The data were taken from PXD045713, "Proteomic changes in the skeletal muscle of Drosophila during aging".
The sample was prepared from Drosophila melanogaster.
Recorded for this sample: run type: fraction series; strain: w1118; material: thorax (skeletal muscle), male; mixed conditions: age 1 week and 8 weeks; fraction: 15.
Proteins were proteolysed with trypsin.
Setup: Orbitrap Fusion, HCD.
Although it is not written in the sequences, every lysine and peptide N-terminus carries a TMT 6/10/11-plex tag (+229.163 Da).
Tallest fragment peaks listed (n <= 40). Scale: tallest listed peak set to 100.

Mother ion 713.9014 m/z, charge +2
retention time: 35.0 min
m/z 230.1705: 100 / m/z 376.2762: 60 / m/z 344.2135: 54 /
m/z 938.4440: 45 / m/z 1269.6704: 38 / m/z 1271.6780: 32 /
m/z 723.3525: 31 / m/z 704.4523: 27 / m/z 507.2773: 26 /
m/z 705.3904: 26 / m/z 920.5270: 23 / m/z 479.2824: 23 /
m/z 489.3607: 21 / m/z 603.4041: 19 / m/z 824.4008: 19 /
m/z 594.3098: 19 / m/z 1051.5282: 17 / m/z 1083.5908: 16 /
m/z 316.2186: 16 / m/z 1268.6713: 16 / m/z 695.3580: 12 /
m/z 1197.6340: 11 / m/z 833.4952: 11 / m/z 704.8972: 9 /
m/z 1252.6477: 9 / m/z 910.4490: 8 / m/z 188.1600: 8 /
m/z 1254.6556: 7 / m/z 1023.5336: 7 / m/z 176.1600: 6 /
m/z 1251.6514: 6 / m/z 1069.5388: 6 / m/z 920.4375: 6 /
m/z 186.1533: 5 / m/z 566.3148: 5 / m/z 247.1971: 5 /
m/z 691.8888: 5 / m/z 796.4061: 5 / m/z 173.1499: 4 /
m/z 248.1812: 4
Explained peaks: 376.28 = y1 | 489.36 = y2 | 603.40 = y3 | 704.45 = y4 | 833.50 = y5 | 920.53 = y6 | 1083.59 = y7 | 344.21 = b1 | 507.28 = b2 | 594.31 = b3 | 723.35 = b4 | 824.40 = b5 | 938.44 = b6 | 1051.53 = b7 | 920.44 = b6-H2O | 316.22 = a1 | 479.28 = a2 | 566.31 = a3 | 695.36 = a4 | 796.41 = a5 | 910.45 = a6 | 1023.53 = a7 | 704.90 = precursor-H2O²⁺ | 705.39 = precursor-NH3²⁺ | 230.17 = cleaved tag
ID: NYSETNIK (confidence 0.99)
Formula: C57[13C]8H105N13[15N]2O20 | Precursor mass error: +0.9 ppm | Share of listed intensity explained: 79% | From protein: Coatomer subunit alpha (alphaCOP, O77285) | Protein positions: 996-1003 | Organism: Drosophila melanogaster | Neutral mass: 1425.788 Da | Order not fixed by the main ion series: none